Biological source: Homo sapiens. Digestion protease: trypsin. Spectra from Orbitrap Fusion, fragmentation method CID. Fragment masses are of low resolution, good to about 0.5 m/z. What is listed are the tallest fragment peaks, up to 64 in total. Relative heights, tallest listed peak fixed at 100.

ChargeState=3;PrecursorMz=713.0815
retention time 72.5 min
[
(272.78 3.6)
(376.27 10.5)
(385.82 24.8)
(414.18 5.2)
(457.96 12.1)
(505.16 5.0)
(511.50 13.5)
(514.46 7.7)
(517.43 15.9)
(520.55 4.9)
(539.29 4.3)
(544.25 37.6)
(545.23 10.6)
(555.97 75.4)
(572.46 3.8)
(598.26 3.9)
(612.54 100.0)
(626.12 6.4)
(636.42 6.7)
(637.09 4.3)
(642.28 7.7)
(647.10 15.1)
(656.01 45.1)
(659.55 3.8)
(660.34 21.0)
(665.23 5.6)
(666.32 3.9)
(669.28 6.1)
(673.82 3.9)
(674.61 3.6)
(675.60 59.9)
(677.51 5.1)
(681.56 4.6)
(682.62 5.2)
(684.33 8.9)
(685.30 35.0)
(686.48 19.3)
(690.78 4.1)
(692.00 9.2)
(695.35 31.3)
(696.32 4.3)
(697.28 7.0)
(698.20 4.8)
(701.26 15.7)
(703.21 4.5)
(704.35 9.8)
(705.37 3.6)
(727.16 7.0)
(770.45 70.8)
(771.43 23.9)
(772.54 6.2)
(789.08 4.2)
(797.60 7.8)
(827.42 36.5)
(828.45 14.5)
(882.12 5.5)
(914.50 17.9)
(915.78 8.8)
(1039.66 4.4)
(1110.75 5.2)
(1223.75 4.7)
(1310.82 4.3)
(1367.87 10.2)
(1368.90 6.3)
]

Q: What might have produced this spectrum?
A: [TMT6plex]-SSLPAPSK[Acetyl]ALSGPEPAK[TMT6plex]
Chance of being right: 99%
Alternative assignments: none close

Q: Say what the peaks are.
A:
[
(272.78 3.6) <y3++>
(376.27 10.5) <y1>
(385.82 24.8) <y5++>
(414.18 5.2) <unassigned>
(457.96 12.1) <y7++>
(505.16 5.0) <unassigned>
(511.50 13.5) <b8-H2O++>
(514.46 7.7) <y8++>
(517.43 15.9) <b3>
(520.55 4.9) <b8++>
(539.29 4.3) <unassigned>
(544.25 37.6) <y3>
(545.23 10.6) <y3 M+1>
(555.97 75.4) <b9++>
(572.46 3.8) <unassigned>
(598.26 3.9) <unassigned>
(612.54 100.0) <b10++>
(626.12 6.4) <unassigned>
(636.42 6.7) <unassigned>
(637.09 4.3) <unassigned>
(642.28 7.7) <unassigned>
(647.10 15.1) <b11-H2O++>
(656.01 45.1) <b11++>
(659.55 3.8) <unassigned>
(660.34 21.0) <unassigned>
(665.23 5.6) <unassigned>
(666.32 3.9) <unassigned>
(669.28 6.1) <unassigned>
(673.82 3.9) <unassigned>
(674.61 3.6) <unassigned>
(675.60 59.9) <b12-H2O++>
(677.51 5.1) <unassigned>
(681.56 4.6) <unassigned>
(682.62 5.2) <unassigned>
(684.33 8.9) <b12++>
(685.30 35.0) <b5>
(686.48 19.3) <b5 M+1>
(690.78 4.1) <unassigned>
(692.00 9.2) <unassigned>
(695.35 31.3) <unassigned>
(696.32 4.3) <unassigned>
(697.28 7.0) <unassigned>
(698.20 4.8) <unassigned>
(701.26 15.7) <unassigned>
(703.21 4.5) <unassigned>
(704.35 9.8) <unassigned>
(705.37 3.6) <unassigned>
(727.16 7.0) <y12++>
(770.45 70.8) <y5>
(771.43 23.9) <y5 M+1>
(772.54 6.2) <unassigned>
(789.08 4.2) <unassigned>
(797.60 7.8) <b14++>
(827.42 36.5) <y6>
(828.45 14.5) <y6 M+1>
(882.12 5.5) <unassigned>
(914.50 17.9) <y7>
(915.78 8.8) <unassigned>
(1039.66 4.4) <b8>
(1110.75 5.2) <b9>
(1223.75 4.7) <b10>
(1310.82 4.3) <b11>
(1367.87 10.2) <b12>
(1368.90 6.3) <b12 M+1>
]

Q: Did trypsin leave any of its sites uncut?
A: It has none.

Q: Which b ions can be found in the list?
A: b3, b5, b8, b9, b10, b11, b12 and b14.

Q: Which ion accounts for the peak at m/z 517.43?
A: m/z 517.43 corresponds to b3, i.e. the first 3 residues (SSL), charge 1+.

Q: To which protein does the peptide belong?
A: AF4/FMR2 family member 1 (AFF1, P51825), residues 674 to 690.